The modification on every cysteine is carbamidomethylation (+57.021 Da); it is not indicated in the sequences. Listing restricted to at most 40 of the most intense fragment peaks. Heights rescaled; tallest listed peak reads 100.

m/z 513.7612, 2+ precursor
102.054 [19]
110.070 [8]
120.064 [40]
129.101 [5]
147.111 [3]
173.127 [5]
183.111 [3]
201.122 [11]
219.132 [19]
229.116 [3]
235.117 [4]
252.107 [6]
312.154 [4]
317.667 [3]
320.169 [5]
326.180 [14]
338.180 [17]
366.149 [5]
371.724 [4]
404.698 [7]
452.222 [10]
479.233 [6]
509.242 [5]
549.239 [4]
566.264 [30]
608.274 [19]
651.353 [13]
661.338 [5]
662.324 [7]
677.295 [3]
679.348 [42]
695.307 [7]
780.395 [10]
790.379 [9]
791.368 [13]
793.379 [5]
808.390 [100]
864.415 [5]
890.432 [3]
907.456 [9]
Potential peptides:
- SIHNGGIEVT [almost certain, 99%]
Theoretical neutral mass: 1025.5142 Da
Mass error: -6.2 ppm
Share of listed intensity explained: 83%
Backbone bonds with an ion: 8 of 9
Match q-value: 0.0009
Protein: Small ribosomal subunit protein uS11 (rpsK, A5FN17)
Position in protein: 97-106
Organism: Flavobacterium johnsoniae
Peptide ends: one end was not made by the enzyme
Residues whose order the peaks leave open: S1-I2
What each peak is:
120.064,y1
219.132,y2
201.122,b2
338.180,b3
452.222,b4
509.242,b5
566.264,b6
679.348,b7
808.390,b8
404.698,b8^2
907.456,b9
102.054,y1-H2O
183.111,b2-H2O
320.169,b3-H2O
549.239,b6-NH3
661.338,b7-H2O
662.324,b7-NH3
790.379,b8-H2O
791.368,b8-NH3
890.432,b9-NH3
173.127,a2
651.353,a7
780.395,a8
229.116,internal-EV
252.107,internal-HN
366.149,internal-HNGG
110.070,imm(H)

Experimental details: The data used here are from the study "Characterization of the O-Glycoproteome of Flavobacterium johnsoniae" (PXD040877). The sample is from Flavobacterium johnsoniae UW101. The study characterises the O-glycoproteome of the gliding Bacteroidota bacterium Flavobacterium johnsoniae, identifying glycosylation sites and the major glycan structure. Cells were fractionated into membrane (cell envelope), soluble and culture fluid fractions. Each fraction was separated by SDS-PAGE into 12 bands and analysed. Protease: trypsin. Data acquired on Orbitrap Fusion Lumos.